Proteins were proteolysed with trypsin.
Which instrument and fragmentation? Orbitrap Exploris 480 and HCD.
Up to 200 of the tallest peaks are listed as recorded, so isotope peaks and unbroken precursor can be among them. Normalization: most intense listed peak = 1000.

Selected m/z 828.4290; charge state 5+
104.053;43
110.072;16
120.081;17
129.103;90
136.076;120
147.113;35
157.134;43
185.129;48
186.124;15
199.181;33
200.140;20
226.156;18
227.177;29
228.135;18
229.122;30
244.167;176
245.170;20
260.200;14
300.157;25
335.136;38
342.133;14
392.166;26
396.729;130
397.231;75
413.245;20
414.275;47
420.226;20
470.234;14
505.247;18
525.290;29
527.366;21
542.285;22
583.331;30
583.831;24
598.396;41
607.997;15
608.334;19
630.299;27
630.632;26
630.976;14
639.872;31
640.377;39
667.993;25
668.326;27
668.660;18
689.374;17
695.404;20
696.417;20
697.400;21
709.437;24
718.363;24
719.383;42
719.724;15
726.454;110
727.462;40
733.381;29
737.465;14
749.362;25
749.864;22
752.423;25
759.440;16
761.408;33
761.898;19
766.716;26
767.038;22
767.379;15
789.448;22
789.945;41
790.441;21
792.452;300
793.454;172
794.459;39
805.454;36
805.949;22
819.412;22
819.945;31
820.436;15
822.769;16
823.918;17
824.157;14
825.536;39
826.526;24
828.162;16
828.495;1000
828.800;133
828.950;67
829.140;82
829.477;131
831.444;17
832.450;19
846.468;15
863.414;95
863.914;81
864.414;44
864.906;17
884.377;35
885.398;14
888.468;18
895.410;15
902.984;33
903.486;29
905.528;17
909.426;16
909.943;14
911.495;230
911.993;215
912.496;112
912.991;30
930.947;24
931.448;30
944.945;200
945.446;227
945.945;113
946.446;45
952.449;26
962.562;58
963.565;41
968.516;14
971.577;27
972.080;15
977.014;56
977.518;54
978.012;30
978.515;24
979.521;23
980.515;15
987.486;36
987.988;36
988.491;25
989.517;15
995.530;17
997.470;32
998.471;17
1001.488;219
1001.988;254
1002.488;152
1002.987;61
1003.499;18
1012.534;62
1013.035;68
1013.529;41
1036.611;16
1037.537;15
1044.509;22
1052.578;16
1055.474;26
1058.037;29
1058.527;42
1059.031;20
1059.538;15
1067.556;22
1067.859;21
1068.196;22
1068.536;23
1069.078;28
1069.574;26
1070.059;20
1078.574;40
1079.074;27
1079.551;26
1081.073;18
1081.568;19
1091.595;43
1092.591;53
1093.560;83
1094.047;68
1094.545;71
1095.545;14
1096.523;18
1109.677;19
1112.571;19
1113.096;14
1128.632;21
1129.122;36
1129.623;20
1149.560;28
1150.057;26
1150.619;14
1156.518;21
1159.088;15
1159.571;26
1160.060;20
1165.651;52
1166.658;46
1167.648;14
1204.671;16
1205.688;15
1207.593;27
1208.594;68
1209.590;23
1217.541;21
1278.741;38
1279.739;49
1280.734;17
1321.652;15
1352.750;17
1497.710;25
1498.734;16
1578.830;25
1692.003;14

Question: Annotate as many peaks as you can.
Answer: Imm-M 104.053, Imm-H 110.072, y1-H2O 129.103, Imm-Y 136.076, y1 147.113, a2 157.134, b2 185.129, internal-GK 186.124, internal-NL-CO 200.140, y2-H2O 226.156, internal-NL 228.135, y2 244.167, y2 M+1 245.170, internal-PDE 342.133, internal-PMY 392.166, y4 414.275, internal-PMYL 505.247, y6 598.396, y17(3+) 607.997, y17(3+) M+1 608.334, b17(3+) 630.299, b17(3+) M+1 630.632, b18(3+) 667.993, b18(3+) M+1 668.326, b18(3+) M+2 668.660, internal-PMYLLA 689.374, y7 726.454, y7 M+1 727.462, b14(2+) 749.362, b14(2+) M+1 749.864, y15(2+) 805.454, y15(2+) M+1 805.949, b16(2+) 863.414, b16(2+) M+1 863.914, b16(2+) M+2 864.414, y17-NH3(2+) 902.984, y17-NH3(2+) M+1 903.486, y17(2+) 911.495, y17(2+) M+1 911.993, y17(2+) M+2 912.496, y17(2+) M+3 912.991, b17(2+) 944.945, b17(2+) M+1 945.446, b17(2+) M+2 945.945, b17(2+) M+3 946.446, y18(2+) 977.014, y18(2+) M+1 977.518, y18(2+) M+2 978.012, y18(2+) M+3 978.515, b18(2+) 1001.488, b18(2+) M+1 1001.988, b18(2+) M+2 1002.488, b18(2+) M+3 1002.987, y19(2+) 1012.534, y19(2+) M+1 1013.035, y19(2+) M+2 1013.529, b9 1055.474, b19(2+) 1058.037, y20(2+) 1069.078, y20(2+) M+1 1069.574, y11 1109.677, b10 1156.518, b22(2+) 1207.593, y13 1352.750

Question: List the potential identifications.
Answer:
- LAAMESHWETGKGVPMYLLAMPDEKNEGNLVQAIGIPK: high
Likely also present: LIDAEPLKDAVLIEGLPGIGHVGR, charge 3, m/z 828.15; its peaks: b2 227.177, b4 413.245, y5 525.290, b5 542.285, y7 695.404, b7 752.423, y8 792.452, y10 962.562, y11 1091.595, b11 1165.651, b12 1278.741